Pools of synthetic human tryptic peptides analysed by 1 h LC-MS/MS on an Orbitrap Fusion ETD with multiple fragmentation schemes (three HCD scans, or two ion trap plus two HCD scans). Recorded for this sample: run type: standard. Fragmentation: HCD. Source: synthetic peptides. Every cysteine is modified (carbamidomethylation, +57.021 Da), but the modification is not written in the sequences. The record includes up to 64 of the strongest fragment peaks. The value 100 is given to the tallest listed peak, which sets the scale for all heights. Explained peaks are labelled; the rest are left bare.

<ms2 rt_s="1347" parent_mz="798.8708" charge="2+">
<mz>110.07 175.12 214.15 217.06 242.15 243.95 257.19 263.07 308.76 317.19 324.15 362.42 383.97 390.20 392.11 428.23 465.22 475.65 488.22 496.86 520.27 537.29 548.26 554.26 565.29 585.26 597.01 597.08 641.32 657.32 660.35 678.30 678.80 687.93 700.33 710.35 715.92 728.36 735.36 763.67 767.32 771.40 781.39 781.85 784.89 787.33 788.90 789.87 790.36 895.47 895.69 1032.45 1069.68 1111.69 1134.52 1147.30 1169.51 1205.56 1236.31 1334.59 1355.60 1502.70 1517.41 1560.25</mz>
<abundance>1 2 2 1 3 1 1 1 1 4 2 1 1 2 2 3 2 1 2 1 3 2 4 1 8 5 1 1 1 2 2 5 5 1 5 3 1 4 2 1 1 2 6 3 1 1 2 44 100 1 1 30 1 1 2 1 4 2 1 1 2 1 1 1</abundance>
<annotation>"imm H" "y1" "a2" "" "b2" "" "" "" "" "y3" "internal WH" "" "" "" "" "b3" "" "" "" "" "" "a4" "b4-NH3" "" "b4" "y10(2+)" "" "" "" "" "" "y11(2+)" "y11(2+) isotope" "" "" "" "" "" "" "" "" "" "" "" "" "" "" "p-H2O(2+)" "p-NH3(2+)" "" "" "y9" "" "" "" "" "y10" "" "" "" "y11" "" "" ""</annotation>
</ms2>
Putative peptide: QIWHPNQTCDAAR
Chance of being right: 0.90
Runners-up: none close
Theoretical neutral mass: 1595.7263 Da
Explained intensity: 74%
Observed mass: 1595.727 Da